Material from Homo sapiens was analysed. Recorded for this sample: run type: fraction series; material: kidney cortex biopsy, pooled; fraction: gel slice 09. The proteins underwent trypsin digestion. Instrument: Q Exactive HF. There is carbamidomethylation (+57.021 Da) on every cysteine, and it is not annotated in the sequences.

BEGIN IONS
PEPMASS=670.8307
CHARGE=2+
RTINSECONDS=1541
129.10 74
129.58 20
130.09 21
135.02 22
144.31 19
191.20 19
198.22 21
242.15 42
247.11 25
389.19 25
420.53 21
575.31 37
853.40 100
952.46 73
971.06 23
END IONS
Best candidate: AAVM(ox)VYDDANKK
Probability: 90%
Not ruled out: nothing close
PTMs: oxidation on M4 | Mass error: +2.0 ppm | Share of listed intensity explained: 73% | Bond coverage: 4 of 11 | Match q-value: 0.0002 | From protein: Protein enabled homolog (ENAH, Q8N8S7) | Protein's organism: Homo sapiens | Measured neutral mass: 1339.647 Da | Order taken from the database: A1-V3, Y6-D7, D8-K12
Ion assignments:
  853.40 y7
  129.10 y1-H2O
  952.46 y8
  242.15 b3
  575.31 y5
  247.11 internal VM(ox)
  389.19 b4
  130.09 y1-NH3